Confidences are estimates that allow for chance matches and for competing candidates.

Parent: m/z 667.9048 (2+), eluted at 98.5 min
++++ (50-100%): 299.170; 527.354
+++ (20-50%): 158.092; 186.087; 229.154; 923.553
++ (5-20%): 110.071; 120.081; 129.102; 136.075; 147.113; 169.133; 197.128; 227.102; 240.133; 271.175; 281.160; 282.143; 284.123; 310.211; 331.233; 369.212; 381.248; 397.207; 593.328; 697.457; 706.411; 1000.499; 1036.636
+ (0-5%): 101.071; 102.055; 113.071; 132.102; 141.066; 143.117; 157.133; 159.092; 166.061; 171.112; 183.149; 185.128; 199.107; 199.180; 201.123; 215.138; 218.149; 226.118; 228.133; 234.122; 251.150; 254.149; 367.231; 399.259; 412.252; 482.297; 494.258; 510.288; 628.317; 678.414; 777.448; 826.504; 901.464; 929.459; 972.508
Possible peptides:
#1 NALLPEGIPVLAK [0.99]
PTMs: none
Backbone bonds with an ion: 9 of 12
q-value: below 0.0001
From protein: Microsomal triglyceride transfer protein large subunit (mttp, A0A0R4IVV0)
Precursor neutral mass: 1333.795 Da
Stretches of unproven order: N1-A2, G7-I8, P9-V10
Peak identities: 299.170 [b3], 527.354 [y5], 186.087 [b2], 923.553 [y9], 158.092 [a2], 271.175 [a3], 397.207 [int. LPEG], 310.211 [int. IPV], 197.128 [int. PV], 331.233 [y3], 284.123 [int. PEG], 282.143 [b3-17], 381.248 [int. PVLA], 697.457 [y7], 281.160 [b3-18], 593.328 [int. PEGIPV], 227.102 [int. PE], 1036.636 [y10], 147.113 [y1], 129.102 [y1-18], 169.133 [int. PV-28], 826.504 [y8], 199.107 [int. PE-28], 218.149 [y2], 143.117 [int. GI-28], 412.252 [b4], 201.123 [y2-17], 367.231 [int. GIPV], 185.128 [int. AL], 171.112 [int. GI], 494.258 [int. PEGIP], 102.055 [Imm-E], 157.133 [int. AL-28]

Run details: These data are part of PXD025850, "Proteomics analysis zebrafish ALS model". The sample under study is from Danio rerio. Protein cleavage by trypsin. Analysis was carried out on Q Exactive.